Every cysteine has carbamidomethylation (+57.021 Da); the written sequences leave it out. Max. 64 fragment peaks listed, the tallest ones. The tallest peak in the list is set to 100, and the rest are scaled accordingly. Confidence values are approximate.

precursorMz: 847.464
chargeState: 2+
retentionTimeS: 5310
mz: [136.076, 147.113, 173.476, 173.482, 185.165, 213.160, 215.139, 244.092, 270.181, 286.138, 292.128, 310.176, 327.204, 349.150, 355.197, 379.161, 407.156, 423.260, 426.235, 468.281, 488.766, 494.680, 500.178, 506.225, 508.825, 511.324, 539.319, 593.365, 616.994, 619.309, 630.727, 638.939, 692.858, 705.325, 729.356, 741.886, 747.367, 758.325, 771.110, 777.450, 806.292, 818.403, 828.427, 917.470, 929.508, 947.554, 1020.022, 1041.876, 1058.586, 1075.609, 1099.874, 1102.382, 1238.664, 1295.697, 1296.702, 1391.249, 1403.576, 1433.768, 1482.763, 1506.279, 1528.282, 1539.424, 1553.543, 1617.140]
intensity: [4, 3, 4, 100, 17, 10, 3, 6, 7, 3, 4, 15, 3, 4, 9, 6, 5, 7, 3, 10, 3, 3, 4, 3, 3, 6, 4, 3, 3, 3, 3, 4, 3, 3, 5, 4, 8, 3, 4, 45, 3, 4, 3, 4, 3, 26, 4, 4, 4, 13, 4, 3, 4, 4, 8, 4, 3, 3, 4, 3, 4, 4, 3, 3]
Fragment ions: 147.113 is y1, 310.176 is y2, 423.260 is y3, 593.365 is y5, 777.450 is y7, 947.554 is y9, 1075.609 is y10, 1295.697 is y12, 213.160 is b2, 270.181 is b3, 619.309 is b6, 747.367 is b7, 917.470 is b9, 1058.586 is y10-NH3, 729.356 is b7-H2O, 828.427 is b8-H2O, 185.165 is a2, 244.092 is internal GEG, 349.150 is internal GYQ, 355.197 is internal VAPS, 407.156 is internal GEGY, 468.281 is internal PSGLI, 136.076 is imm. Y
Putative IDs:
- VLGEGYQVAPSGLIYK	99%
Mods: none
Theoretical neutral mass: 1692.9087 Da
Explained intensity: 46%
Bonds covered: 10 of 15
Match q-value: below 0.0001
Protein: Uncharacterized protein (CHLRE_13g577850v5, A0A2K3D068)
Position in protein: 138-153
Observed mass: 1692.913 Da
Order taken from the database: V1-L2, G5-Y6, V8-A9, P10-S11, G12-L13

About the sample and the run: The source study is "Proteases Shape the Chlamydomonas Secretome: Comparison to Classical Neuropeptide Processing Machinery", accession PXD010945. The sample material stems from Chlamydomonas reinhardtii. Sample conditions: material: soluble secretome of mating gametes; extract: SDS-PAGE gel slice, tryptic digest. Cleaved with trypsin. Fragmentation was carried out by HCD, with Orbitrap Fusion as the instrument.